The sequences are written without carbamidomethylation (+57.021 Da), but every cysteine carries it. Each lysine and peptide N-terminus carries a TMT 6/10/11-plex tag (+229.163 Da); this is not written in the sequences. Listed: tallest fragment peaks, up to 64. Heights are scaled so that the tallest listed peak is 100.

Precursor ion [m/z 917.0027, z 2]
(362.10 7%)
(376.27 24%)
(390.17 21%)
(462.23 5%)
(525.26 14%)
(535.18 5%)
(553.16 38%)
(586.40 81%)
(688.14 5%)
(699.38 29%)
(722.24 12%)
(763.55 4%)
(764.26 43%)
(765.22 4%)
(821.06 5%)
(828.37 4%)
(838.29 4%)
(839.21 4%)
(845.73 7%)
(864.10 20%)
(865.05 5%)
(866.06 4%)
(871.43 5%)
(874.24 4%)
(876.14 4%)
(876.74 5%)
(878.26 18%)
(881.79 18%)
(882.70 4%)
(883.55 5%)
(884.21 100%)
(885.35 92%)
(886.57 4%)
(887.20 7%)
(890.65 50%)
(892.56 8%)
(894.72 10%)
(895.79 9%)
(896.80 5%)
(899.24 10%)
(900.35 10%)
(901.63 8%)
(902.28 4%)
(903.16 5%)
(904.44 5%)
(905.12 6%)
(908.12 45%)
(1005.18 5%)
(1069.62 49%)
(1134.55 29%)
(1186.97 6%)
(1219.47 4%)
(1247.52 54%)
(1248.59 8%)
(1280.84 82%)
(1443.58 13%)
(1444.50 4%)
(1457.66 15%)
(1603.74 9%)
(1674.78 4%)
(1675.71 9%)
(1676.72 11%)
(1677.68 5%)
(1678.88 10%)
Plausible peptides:
1) CYPNPGSELPLK	confident, 99%
Modified residues: only the fixed ones
Calculated monoisotopic mass: 1831.9908 Da
Mass error: +0.0 ppm
Intensity explained: 53%
Bonds covered: 7 of 11
Measured neutral mass: 1831.991 Da
Order not fixed by the main ion series: P3-N4, P5-S7, P10-L11
Fragment matches:
(362.10 7%) = a1
(376.27 24%) = y1
(390.17 21%) = b1
(462.23 5%) = n/a
(525.26 14%) = a2
(535.18 5%) = b2-H2O
(553.16 38%) = b2
(586.40 81%) = y3
(688.14 5%) = n/a
(699.38 29%) = y4
(722.24 12%) = y11^2
(763.55 4%) = n/a
(764.26 43%) = b4
(765.22 4%) = b4 isotope
(821.06 5%) = n/a
(828.37 4%) = y5
(838.29 4%) = n/a
(839.21 4%) = n/a
(845.73 7%) = n/a
(864.10 20%) = n/a
(865.05 5%) = n/a
(866.06 4%) = n/a
(871.43 5%) = n/a
(874.24 4%) = n/a
(876.14 4%) = n/a
(876.74 5%) = n/a
(878.26 18%) = n/a
(881.79 18%) = n/a
(882.70 4%) = n/a
(883.55 5%) = n/a
(884.21 100%) = n/a
(885.35 92%) = n/a
(886.57 4%) = n/a
(887.20 7%) = n/a
(890.65 50%) = n/a
(892.56 8%) = n/a
(894.72 10%) = n/a
(895.79 9%) = n/a
(896.80 5%) = n/a
(899.24 10%) = n/a
(900.35 10%) = n/a
(901.63 8%) = n/a
(902.28 4%) = n/a
(903.16 5%) = n/a
(904.44 5%) = n/a
(905.12 6%) = n/a
(908.12 45%) = prec-H2O^2
(1005.18 5%) = n/a
(1069.62 49%) = y8
(1134.55 29%) = b8
(1186.97 6%) = n/a
(1219.47 4%) = a9
(1247.52 54%) = b9
(1248.59 8%) = b9 isotope
(1280.84 82%) = y10
(1443.58 13%) = y11
(1444.50 4%) = y11 isotope
(1457.66 15%) = b11
(1603.74 9%) = n/a
(1674.78 4%) = n/a
(1675.71 9%) = n/a
(1676.72 11%) = n/a
(1677.68 5%) = n/a
(1678.88 10%) = n/a

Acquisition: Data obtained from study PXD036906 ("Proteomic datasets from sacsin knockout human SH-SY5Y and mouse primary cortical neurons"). Sample: Mus musculus. Protein digestion was performed with trypsin. Dissociation method: CID. Fragment tolerance: 0.5 m/z.